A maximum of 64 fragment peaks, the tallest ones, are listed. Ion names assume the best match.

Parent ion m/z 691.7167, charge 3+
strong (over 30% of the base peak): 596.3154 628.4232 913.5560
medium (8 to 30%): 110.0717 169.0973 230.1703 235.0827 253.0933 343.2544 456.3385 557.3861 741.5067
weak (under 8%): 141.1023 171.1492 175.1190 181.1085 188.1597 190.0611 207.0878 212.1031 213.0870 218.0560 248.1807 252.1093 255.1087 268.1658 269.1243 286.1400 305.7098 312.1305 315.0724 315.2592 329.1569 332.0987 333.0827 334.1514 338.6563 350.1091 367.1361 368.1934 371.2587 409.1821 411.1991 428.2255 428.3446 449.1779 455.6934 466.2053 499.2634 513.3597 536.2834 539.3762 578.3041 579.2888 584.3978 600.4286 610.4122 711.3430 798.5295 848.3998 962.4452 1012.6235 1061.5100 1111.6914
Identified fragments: 596.3154 y6+, 628.4232 b4+, 913.5560 b7+, 110.0717 Imm-H, 343.2544 b1+, 557.3861 b3+, 230.1703 whole tag, 456.3385 b2+, 169.0973 int PA, 253.0933 int HD, 741.5067 b5+, 329.1569 y3+, 579.2888 y6-NH3+, 1012.6235 b8+, 610.4122 b4-H2O+, 268.1658 int PAV, 539.3762 b3-H2O+, 315.2592 a1+, 252.1093 int NH, 428.2255 y4+, 286.1400 int IGD, 711.3430 y7+, 962.4452 y9+, 312.1305 y3-NH3+, 367.1361 int NHD, 499.2634 y5+, 411.1991 y4-NH3+, 798.5295 b6+, 141.1023 int PA-CO, 255.1087 y2-NH3+, 848.3998 y8+, 213.0870 int DP, 1111.6914 b9+, 428.3446 a2+, 600.4286 a4+, 578.3041 y6-H2O+, 175.1190 y1+, 1061.5100 y10+, 466.2053 int VNHD
First choice: [+229.1629]-LITAIGDVVNHDPAVGD[-18.0106]R (prob. 0.90)
Modifications: a TMT 6/10/11-plex tag on the N-terminus and dehydration on D17; Precursor error: +3.1 ppm; Matched intensity: 84%; Neutral mass: 2072.128 Da; Order taken from the database: G16-D17

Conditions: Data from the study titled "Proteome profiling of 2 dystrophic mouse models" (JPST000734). Sample species: Mus musculus. Experimental condition: strain: C57BL/6 background; material: tibialis anterior muscle; health: mixed: healthy and Duchenne muscular dystrophy models; time: 80 weeks of age; multiplexed genotypes: wild type, mdx, mdx52 (3 mice each); fraction: IEF fraction 35. Proteolysis: trypsin. MS2 spectra: HCD, acquired on Q Exactive.